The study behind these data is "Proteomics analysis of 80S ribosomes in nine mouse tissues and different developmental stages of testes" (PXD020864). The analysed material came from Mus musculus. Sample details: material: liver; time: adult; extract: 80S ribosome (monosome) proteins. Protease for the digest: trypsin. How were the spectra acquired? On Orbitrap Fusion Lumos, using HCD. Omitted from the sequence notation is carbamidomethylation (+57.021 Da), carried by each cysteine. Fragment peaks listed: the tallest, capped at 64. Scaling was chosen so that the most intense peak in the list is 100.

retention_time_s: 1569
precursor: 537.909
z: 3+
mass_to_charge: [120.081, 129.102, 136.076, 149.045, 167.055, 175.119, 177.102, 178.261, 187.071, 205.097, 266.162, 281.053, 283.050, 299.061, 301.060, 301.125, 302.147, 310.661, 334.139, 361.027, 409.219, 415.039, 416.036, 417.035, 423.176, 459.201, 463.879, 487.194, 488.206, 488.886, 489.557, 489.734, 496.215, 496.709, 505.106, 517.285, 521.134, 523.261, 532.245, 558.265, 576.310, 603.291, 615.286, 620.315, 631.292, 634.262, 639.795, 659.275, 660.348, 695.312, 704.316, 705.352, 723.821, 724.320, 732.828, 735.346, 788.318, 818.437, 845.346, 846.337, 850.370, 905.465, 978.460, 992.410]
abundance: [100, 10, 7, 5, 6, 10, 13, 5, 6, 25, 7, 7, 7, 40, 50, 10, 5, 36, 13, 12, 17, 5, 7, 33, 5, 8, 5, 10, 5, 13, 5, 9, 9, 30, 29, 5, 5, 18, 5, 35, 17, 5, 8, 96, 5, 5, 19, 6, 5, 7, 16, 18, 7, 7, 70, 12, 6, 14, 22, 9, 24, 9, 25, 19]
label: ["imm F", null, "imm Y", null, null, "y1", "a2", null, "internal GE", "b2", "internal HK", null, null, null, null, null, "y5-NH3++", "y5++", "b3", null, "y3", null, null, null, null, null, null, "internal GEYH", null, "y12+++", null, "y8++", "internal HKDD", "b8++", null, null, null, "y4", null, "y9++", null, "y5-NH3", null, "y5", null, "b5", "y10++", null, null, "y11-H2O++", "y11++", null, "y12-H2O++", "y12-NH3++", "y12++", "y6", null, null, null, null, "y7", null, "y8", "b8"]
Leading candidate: FGEYHKDDPNSFR
Conf.: 99%
Modifications: none; Bond coverage: 11 of 12; Protein: Protein transport protein Sec23A (Sec23a, Q01405); Residues: 557-569